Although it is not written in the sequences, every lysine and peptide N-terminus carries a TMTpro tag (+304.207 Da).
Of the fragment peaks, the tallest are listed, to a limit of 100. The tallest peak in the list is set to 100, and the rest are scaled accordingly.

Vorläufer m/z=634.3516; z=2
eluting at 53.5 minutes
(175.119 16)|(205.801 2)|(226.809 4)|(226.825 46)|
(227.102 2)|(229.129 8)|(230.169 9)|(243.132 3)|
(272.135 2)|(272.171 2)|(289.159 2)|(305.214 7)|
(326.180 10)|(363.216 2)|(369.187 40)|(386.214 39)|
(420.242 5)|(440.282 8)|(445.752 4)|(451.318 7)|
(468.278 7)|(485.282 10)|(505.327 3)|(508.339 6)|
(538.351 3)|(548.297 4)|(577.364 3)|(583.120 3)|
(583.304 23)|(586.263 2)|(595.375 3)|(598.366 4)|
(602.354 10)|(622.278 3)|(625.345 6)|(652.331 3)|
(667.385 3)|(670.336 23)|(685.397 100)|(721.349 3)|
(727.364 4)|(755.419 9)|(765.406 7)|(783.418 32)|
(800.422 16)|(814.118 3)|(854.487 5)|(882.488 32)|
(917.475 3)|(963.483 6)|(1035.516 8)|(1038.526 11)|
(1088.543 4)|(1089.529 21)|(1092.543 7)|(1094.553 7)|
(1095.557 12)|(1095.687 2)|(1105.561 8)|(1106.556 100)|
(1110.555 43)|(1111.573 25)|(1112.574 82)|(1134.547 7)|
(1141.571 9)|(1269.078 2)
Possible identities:
1. YDSIVPGGR, high, 99%
PTMs: only the fixed ones
Chemical formula: C50[13C]7H91N13[15N]2O17
Calculated monoisotopic mass: 1266.6893 Da
Precursor mass error: -0.5 ppm
Share of listed intensity explained: 43%
Cleavages seen: 7 of 8
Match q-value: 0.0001
Observed mass: 1266.689 Da
Labelled peaks:
- 175.119: y1
- 289.159: y3
- 386.214: y4
- 485.282: y5
- 598.366: y6
- 685.397: y7
- 800.422: y8
- 468.278: b1
- 583.304: b2
- 670.336: b3
- 783.418: b4
- 882.488: b5
- 272.135: y3-NH3
- 369.187: y4-NH3
- 667.385: y7-H2O
- 652.331: b3-H2O
- 765.406: b4-H2O
- 440.282: a1
- 854.487: a5
- 625.345: p-H2O^2+
- 305.214: whole tag

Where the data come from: Digestion of the proteins employed trypsin. Instrument of acquisition: Orbitrap Fusion Lumos.